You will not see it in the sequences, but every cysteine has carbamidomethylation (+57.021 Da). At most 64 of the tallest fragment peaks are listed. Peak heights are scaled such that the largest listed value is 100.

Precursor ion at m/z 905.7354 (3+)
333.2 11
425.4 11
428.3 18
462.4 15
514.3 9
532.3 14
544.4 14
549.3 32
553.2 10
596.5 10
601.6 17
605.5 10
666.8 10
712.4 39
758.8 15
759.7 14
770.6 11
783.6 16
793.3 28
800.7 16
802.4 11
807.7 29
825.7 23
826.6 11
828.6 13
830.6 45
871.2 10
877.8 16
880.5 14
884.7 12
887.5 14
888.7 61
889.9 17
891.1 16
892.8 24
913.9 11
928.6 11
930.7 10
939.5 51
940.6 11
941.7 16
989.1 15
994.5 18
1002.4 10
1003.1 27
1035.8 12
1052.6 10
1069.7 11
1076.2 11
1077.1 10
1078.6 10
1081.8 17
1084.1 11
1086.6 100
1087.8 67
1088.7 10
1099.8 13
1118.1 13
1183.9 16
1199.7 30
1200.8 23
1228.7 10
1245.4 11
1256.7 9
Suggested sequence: NEKCNENYTTDFIFNLYSEEGK
Certainty: 99%
Also possible: none
Mods: only the fixed ones | Error: +1.4 ppm | Bond coverage: 11 of 21 | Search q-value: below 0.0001 | Species: Mus musculus | Order not shown by the fragments: N1-C4, E6-N7, Y8-F12, N15-L16, G21-K22
What each peak is:
* 333.2 = y3
* 462.4 = y4
* 514.3 = b4-H2O
* 532.3 = b4
* 549.3 = y5
* 712.4 = y6
* 758.8 = b12^2
* 888.7 = b14^2
* 913.9 = y15^2
* 939.5 = y8
* 940.6 = y8 M+1
* 1002.4 = b16^2
* 1035.8 = y17^2
* 1086.6 = y9
* 1199.7 = y10
* 1200.8 = y10 M+1
* 1256.7 = b20^2

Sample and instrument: Origin (species): Mus musculus. Conditions of this sample: strain: C57BL/6J; material: soleus muscle; treatment: spaceflight. Digestion enzyme: trypsin. For these measurements the instrument was LTQ Orbitrap Elite. Fragments were measured at unit resolution, so match them within 0.5 m/z.